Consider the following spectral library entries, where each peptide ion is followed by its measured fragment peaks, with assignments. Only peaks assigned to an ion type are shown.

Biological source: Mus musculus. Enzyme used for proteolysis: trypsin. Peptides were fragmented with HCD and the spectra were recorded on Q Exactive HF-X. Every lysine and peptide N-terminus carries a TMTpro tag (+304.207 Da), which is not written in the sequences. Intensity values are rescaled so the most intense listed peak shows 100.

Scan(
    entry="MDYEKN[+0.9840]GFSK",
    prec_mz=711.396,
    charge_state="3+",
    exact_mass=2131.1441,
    mz=[136.077,305.217,436.260,451.325,538.357,551.287,685.432,695.869,742.450,843.397,857.479],
    relInt=[40,90,35,100,36,81,19,26,81,30,24],
    assignment=["imm Y","cleaved tag","b1","y1","y2","b2","y3","b6^2+","y4","b4","y5"]
)
Probability correct: 99%